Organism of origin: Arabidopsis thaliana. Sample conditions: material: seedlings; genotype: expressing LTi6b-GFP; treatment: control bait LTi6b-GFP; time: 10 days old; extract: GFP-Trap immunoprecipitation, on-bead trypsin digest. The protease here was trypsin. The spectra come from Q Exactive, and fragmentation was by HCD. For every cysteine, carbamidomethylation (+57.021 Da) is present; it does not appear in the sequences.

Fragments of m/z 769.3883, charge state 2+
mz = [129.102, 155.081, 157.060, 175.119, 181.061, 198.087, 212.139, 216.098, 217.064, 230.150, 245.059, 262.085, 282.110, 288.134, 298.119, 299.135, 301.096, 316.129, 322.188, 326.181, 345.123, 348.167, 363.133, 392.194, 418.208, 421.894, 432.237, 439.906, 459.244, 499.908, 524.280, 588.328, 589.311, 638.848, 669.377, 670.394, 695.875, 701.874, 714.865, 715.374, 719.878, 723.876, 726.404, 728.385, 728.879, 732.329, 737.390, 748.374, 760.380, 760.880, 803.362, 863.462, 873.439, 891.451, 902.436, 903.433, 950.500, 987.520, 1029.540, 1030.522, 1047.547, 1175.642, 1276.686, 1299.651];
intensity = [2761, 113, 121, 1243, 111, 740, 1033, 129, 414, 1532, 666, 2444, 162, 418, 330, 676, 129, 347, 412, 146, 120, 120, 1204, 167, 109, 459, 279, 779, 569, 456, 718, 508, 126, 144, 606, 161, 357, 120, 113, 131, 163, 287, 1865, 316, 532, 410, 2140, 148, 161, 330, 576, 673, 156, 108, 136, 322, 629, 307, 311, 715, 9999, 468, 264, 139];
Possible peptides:
* M[Oxidation]NTKPSHGPIHFR | high
Formula: C67H104N22O18S
Theoretical neutral mass: 1536.7620 Da
Mass error: +0.1 ppm
Matched intensity: 74%
Bond coverage: 11 of 12
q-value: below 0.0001
What each peak is:
GP internal 155.08
y1 175.12
b2-CH4SO 198.09
TK-H2O internal 212.14
NT internal 216.10
TK internal 230.15
b2-NH3 245.06
b2 262.09
b3-CH4SO 299.14
y2 322.19
b3-H2O 345.12
b3 363.13
y7 2+ 432.24
y3 459.24
y9 2+ 524.28
y10 2+ 588.33
PSHGPI internal 589.31
y11 2+ 638.85
y5 669.38
y12 2+ 695.88
y6 726.40
p-CH4SO 2+ 737.39
b7-CH4SO 748.37
p-H2O 2+ 760.38
p-NH3 2+ 760.88
y7 863.46
y8 950.50
y9-H2O 1029.54
y9-NH3 1030.52
y9 1047.55
y10 1175.64
y11 1276.69
b12-CH4SO 1299.65